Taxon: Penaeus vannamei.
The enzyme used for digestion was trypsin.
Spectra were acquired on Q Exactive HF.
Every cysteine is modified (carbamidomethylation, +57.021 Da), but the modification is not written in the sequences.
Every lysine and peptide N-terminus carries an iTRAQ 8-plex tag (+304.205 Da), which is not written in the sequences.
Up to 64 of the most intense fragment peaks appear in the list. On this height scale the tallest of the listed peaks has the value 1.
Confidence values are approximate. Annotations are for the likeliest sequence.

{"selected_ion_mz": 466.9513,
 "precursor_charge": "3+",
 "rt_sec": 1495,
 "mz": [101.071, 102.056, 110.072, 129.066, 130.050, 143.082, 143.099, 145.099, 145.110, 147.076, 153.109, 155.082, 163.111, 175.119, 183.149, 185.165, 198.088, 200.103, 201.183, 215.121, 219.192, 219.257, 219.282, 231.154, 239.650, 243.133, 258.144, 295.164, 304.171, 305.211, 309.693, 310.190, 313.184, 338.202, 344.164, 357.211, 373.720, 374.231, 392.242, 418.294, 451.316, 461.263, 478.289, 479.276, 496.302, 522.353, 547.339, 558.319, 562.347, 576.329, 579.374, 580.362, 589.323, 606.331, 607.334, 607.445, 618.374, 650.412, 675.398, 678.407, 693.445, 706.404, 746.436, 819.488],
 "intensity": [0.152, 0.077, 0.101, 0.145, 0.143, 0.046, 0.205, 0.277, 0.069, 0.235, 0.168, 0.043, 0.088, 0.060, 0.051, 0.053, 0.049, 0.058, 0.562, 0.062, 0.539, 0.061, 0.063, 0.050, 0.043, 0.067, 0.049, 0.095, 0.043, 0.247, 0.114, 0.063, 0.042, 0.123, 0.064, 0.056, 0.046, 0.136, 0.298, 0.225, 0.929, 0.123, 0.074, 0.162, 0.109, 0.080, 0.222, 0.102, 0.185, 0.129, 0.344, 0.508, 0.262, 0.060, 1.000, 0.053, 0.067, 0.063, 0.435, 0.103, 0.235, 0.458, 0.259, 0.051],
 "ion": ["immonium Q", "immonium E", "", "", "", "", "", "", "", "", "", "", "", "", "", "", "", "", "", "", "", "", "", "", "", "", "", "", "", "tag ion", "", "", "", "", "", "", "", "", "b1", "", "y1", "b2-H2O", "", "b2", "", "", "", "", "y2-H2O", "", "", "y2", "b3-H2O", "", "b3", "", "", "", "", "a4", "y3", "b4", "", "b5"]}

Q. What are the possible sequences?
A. SSQVLEK
Reliability: confident

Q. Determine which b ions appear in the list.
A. b1, b2, b3, b4 and b5.

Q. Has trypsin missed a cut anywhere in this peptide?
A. Zero missed sites.